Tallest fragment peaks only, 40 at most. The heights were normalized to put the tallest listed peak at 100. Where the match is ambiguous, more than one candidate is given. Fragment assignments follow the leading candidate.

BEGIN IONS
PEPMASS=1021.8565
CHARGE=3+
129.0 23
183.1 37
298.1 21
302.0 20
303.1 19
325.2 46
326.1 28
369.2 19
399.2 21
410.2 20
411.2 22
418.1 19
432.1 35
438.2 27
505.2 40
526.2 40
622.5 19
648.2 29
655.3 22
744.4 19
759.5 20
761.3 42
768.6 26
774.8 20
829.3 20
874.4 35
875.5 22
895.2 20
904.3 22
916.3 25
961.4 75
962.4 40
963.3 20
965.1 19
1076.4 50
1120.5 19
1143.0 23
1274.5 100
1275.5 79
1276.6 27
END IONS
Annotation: 302.0: b3-H2O; 399.2: b4-H2O; 432.1: y3; 648.2: y5; 761.3: y6; 829.3: b15-NH3^2 or b15-H2O^2; 874.4: y7; 875.5: y7 iso1; 895.2: b16^2; 961.4: y8; 962.4: y8 iso1; 1076.4: y9; 1143.0: b21-H2O^2; 1274.5: y11; 1275.5: y11 iso1
Putative IDs:
1. ATFPINIESYKPLSLDPTN[Deamidated]SILTDEQR	probable
Modified residues: deamidation on N19
Formula: C136H215N33O47
Monoisotopic mass: 3062.5448 Da
Precursor error: +0.9 ppm
Explained intensity: 50%
Bonds covered: 7 of 26
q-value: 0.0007
Protein match: Transketolase-like (Tery_0721, Q118C1)
Protein positions: 6-32
Organism: Trichodesmium erythraeum
Measured neutral mass: 3062.548 Da

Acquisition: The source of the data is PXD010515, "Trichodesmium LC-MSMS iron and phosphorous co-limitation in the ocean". Origin (species): Trichodesmium erythraeum IMS101. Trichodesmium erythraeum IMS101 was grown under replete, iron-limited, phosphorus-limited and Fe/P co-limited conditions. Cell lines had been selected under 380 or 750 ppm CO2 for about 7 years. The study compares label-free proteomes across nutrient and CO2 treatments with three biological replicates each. Peptides were generated by digestion with trypsin. The instrument used was Orbitrap Fusion. Fragment m/z values are accurate only to about 0.5.